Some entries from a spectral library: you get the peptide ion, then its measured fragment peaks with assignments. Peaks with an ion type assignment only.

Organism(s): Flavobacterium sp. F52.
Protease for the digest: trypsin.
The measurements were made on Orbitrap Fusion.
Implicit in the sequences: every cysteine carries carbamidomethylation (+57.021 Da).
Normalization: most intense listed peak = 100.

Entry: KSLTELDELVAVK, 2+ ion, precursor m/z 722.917
mass: 714.4048 | intensity: 100 | label: precursor-17^2
mass: 713.9069 | intensity: 68 | label: precursor-18^2
mass: 317.2181 | intensity: 45 | label: y3
mass: 1029.5551 | intensity: 44 | label: b9
mass: 886.5237 | intensity: 39 | label: y8
mass: 1116.6097 | intensity: 37 | label: y10
mass: 672.3900 | intensity: 33 | label: b6
mass: 773.4415 | intensity: 31 | label: y7
mass: 564.8130 | intensity: 31 | label: b10^2
mass: 916.4622 | intensity: 30 | label: b8
mass: 1199.6548 | intensity: 29 | label: b11
mass: 515.2734 | intensity: 27 | label: b9^2
mass: 1015.5662 | intensity: 27 | label: y9
mass: 529.3680 | intensity: 26 | label: y5
mass: 600.3250 | intensity: 24 | label: b11^2
mass: 246.1840 | intensity: 23 | label: y2
mass: 658.4106 | intensity: 23 | label: y6
mass: 787.4163 | intensity: 20 | label: b7
mass: 416.2862 | intensity: 18 | label: y4
mass: 541.2997 | intensity: 17 | label: b5-18
mass: 649.8614 | intensity: 17 | label: b12^2
mass: 559.3137 | intensity: 15 | label: b5
mass: 542.2802 | intensity: 13 | label: b5-17
mass: 412.2552 | intensity: 12 | label: b4-18
mass: 1316.7356 | intensity: 11 | label: y12
mass: 430.2646 | intensity: 10 | label: b4
mass: 1299.7157 | intensity: 9 | label: y12-17
mass: 555.8055 | intensity: 8 | label: b10-18^2
mass: 591.3210 | intensity: 8 | label: b11-18^2
mass: 769.4049 | intensity: 7 | label: b7-18
mass: 1229.6980 | intensity: 7 | label: y11
mass: 329.2186 | intensity: 6 | label: b3
Conf.: near certain, 99%

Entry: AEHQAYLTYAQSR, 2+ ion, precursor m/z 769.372
mass: 669.3289 | intensity: 100 | label: y11^2
mass: 760.3658 | intensity: 37 | label: precursor-18^2
mass: 1072.5388 | intensity: 30 | label: y9
mass: 537.2385 | intensity: 27 | label: b5
mass: 338.1465 | intensity: 24 | label: b3
mass: 466.2011 | intensity: 23 | label: b4
mass: 700.2953 | intensity: 19 | label: b6
mass: 838.4410 | intensity: 19 | label: y7
mass: 725.3567 | intensity: 17 | label: y6
mass: 1001.4998 | intensity: 16 | label: y8
mass: 624.3127 | intensity: 11 | label: y5
mass: 785.3861 | intensity: 9 | label: a7
mass: 461.2459 | intensity: 9 | label: y4
mass: 1200.5936 | intensity: 8 | label: y10
mass: 320.1333 | intensity: 8 | label: b3-18
mass: 813.3854 | intensity: 8 | label: b7
mass: 733.8539 | intensity: 6 | label: y12^2
mass: 672.3044 | intensity: 5 | label: a6
Conf.: near certain, 99%

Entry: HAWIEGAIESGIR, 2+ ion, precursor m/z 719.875
mass: 710.8702 | intensity: 100 | label: precursor-18^2
mass: 802.4354 | intensity: 59 | label: y8
mass: 931.4813 | intensity: 54 | label: y9
mass: 1044.5671 | intensity: 47 | label: y10
mass: 209.1067 | intensity: 41 | label: b2
mass: 1230.6466 | intensity: 30 | label: y11
mass: 395.1809 | intensity: 28 | label: b3
mass: 508.2676 | intensity: 27 | label: b4
mass: 615.8230 | intensity: 20 | label: y11^2
mass: 637.3029 | intensity: 19 | label: b5
mass: 432.2499 | intensity: 18 | label: y4
mass: 1213.6056 | intensity: 15 | label: y11-17
mass: 674.3792 | intensity: 15 | label: y6
mass: 561.2976 | intensity: 14 | label: y5
mass: 694.3311 | intensity: 12 | label: b6
Conf.: near certain, 99%